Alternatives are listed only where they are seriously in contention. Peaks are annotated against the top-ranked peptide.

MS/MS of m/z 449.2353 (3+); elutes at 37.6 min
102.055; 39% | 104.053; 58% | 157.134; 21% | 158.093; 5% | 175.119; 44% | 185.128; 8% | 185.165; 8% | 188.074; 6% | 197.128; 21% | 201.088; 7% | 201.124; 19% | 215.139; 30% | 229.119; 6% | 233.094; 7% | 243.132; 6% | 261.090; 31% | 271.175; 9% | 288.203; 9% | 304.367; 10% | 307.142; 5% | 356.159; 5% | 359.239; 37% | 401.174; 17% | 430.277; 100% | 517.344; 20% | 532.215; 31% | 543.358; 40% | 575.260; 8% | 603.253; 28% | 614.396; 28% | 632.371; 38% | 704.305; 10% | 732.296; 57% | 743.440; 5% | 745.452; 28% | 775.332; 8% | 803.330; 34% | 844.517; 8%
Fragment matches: y1 +R at 175.12; y2 +L at 288.20; y3 +A at 359.24; y4 +A at 430.28; y5 +L at 543.36; y6 +A at 614.40; y7 +E at 743.44; b3 +RDE at 401.17; b4 +M at 532.22; b5 +A at 603.25; b6 +E at 732.30; b7 +A at 803.33; y1-NH3 at 158.09; y2-NH3 at 271.18; a5 at 575.26; a6 at 704.31; a7 at 775.33; internal-AL-CO at 157.13; internal-AL at 185.13; internal-AE at 201.09; internal-EM-CO at 233.09; internal-EM at 261.09; immonium E at 102.06; immonium M at 104.05
Interpretation: RDEMAEALAALR [0.99]
Chemical formula: C55H96N18O19S; Error: +1.5 ppm; Cleavages seen: 9 of 11; Precursor neutral mass: 1344.684 Da

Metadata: The sample derives from Prorocentrum donghaiense. Sample details: material: cells (field phytoplankton); setting: coastal sea, dinoflagellate bloom area; extract: tryptic peptides, high-pH reversed-phase fraction. Digestion protease: trypsin. Which instrument and fragmentation? Q Exactive HF and HCD.